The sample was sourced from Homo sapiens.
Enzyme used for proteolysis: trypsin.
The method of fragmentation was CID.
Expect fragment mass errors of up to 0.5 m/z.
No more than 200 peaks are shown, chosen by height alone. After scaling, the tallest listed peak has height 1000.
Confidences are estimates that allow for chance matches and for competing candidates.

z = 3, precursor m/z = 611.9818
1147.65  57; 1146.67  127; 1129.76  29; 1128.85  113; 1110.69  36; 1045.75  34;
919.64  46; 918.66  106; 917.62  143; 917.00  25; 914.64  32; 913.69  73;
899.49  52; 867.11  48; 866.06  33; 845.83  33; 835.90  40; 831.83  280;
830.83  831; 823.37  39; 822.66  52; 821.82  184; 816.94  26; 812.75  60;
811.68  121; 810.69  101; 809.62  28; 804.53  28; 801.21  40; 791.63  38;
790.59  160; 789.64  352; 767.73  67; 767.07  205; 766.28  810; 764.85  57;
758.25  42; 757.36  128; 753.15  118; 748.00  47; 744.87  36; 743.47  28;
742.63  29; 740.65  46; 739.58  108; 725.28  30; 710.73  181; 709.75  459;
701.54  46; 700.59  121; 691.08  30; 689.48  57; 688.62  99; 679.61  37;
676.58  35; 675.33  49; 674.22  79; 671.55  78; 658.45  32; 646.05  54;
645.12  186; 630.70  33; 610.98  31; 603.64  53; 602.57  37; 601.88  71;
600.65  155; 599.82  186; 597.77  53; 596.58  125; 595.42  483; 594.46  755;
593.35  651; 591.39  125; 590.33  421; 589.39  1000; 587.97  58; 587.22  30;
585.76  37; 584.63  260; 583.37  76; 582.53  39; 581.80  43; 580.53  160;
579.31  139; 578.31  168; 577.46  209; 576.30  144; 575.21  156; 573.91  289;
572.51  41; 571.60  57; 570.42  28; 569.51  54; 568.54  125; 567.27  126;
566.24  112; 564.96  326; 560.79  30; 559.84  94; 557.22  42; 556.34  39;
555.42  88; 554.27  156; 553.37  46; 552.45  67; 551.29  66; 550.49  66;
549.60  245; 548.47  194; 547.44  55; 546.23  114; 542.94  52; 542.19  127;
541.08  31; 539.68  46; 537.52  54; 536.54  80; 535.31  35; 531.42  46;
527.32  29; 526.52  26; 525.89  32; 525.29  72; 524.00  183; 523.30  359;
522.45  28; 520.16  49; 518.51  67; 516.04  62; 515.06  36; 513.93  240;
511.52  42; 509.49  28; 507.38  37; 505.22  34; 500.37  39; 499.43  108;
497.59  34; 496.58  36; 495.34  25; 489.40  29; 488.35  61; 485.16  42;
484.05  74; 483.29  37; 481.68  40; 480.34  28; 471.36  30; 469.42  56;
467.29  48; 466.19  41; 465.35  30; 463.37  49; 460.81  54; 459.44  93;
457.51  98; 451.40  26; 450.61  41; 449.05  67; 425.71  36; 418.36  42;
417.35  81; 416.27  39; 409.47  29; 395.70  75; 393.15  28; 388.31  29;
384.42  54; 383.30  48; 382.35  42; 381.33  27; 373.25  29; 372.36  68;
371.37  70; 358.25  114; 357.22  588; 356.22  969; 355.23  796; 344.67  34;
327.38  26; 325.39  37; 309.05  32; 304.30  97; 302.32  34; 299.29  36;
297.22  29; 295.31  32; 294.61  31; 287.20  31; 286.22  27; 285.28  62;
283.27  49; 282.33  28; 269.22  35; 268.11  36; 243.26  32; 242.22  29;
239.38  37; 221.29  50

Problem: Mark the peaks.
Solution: 589.39 y5 | 356.22 y3-H2O | 830.83 y14++ | 766.28 y13++ | 709.75 y12++ | 590.33 y5 isotope | 523.30 b9++ | 789.64 y7 | 564.96 b10-H2O++ | 573.91 b10++ | 645.12 y11++ | 580.53 y10++ | 790.59 y7 isotope | 554.27 y14+++ | 917.62 y8 | 1146.67 b10 | 546.23 b5 | 918.66 y8 isotope | 688.62 y6 | 459.44 y8++ or b8++ | 417.35 b4 | 488.35 y4 | 689.48 y6 isotope | 1147.65 b10 isotope

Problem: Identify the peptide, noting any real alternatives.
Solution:
  CAELEEELKTVTNNLK: 99%

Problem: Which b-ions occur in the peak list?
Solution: b4, b5, b9 and b10.

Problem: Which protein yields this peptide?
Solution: Tropomyosin alpha-1 chain (TPM1, P09493), residues 190 to 205.

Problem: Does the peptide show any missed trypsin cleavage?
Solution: Number missed: 1, directly after K9.